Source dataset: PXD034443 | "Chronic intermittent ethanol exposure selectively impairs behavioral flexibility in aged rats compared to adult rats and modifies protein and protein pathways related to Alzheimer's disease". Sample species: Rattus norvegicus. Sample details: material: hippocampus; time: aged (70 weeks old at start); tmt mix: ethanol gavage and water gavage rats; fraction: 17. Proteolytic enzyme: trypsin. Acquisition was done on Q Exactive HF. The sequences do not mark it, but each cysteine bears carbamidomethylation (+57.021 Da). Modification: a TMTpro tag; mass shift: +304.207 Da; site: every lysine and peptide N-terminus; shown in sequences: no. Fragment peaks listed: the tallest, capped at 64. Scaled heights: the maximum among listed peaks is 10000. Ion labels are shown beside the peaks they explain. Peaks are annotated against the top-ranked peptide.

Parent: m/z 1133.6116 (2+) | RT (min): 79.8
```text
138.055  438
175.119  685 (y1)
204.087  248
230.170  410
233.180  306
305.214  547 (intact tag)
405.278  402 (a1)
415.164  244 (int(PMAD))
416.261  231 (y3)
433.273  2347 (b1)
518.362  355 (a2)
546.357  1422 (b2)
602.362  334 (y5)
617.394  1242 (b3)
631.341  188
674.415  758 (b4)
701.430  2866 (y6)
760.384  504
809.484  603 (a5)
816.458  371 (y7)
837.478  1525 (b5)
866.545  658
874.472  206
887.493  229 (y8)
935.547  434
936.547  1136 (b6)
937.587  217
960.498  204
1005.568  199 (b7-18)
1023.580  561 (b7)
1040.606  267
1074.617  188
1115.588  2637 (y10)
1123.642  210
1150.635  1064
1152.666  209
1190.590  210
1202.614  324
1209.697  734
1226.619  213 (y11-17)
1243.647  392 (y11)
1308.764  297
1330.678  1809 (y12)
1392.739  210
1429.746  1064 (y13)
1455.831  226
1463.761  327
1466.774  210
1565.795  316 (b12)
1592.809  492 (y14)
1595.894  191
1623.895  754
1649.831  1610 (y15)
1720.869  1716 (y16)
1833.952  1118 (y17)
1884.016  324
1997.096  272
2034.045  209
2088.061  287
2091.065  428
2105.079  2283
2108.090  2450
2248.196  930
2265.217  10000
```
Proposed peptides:
#1 QIAGYVSQPMADVSVLQR [secure]
Modified residues: only the fixed ones; Molecular formula: C93[13C]7H165N25[15N]2O30S; Monoisotopic mass: 2265.2112 Da; Precursor mass error: -1.1 ppm; Explained intensity: 51%; Cleavages seen: 14 of 17; From protein: Engulfment and cell motility 2 (Elmo2, A0A8I6G6K9); Protein positions: 189-206; Organism: Rattus norvegicus; Measured neutral mass: 2265.209 Da